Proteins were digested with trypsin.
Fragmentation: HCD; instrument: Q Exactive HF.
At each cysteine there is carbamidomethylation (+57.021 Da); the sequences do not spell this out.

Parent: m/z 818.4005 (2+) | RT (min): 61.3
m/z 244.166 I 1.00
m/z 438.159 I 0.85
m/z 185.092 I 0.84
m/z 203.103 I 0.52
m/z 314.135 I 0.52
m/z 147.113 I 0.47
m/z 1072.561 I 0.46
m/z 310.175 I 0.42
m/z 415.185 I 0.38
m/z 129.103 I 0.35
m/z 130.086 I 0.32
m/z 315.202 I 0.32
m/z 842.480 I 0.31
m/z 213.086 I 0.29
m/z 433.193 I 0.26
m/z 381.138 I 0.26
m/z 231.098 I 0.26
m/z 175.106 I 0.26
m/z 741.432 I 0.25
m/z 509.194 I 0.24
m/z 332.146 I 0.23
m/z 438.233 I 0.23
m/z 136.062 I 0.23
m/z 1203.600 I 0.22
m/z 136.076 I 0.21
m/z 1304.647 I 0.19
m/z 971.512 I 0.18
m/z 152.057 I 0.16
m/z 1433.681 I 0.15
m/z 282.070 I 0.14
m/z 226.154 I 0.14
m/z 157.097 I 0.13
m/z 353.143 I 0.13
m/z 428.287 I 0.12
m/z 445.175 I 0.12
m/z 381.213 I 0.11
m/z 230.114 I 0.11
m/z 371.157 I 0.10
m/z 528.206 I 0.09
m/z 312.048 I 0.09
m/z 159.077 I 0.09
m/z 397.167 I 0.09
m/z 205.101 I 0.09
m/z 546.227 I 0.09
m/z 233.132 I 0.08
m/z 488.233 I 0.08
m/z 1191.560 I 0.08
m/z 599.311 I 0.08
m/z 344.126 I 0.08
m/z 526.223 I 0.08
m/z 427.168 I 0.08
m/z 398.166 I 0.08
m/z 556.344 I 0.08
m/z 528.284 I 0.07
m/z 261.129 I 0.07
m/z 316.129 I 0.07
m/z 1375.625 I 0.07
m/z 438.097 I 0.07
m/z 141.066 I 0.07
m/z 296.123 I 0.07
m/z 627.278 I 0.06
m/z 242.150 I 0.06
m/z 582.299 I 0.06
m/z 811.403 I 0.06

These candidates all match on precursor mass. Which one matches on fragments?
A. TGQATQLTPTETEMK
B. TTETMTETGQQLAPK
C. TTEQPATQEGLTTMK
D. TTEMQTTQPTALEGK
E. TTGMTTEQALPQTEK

B - TTETMTETGQQLAPK.

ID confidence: secure
Matched peaks:
m/z 129.10: y1-H2O
m/z 130.09: y1-NH3
m/z 141.07: int TG-H2O
m/z 147.11: y1
m/z 159.08: int TG
m/z 175.11: a2
m/z 185.09: b2-H2O
m/z 203.10: b2
m/z 213.09: int TE-H2O
m/z 226.15: y2-H2O
m/z 231.10: int TE
m/z 242.15: int QL
m/z 244.17: y2
m/z 314.14: b3-H2O
m/z 315.20: y3
m/z 332.15: b3
m/z 415.19: b4-H2O
m/z 428.29: y4
m/z 433.19: b4
m/z 546.23: b5-H2O
m/z 556.34: y5
m/z 741.43: y7
m/z 842.48: y8
m/z 971.51: y9
m/z 1072.56: y10
m/z 1203.60: y11
m/z 1304.65: y12
m/z 1433.68: y13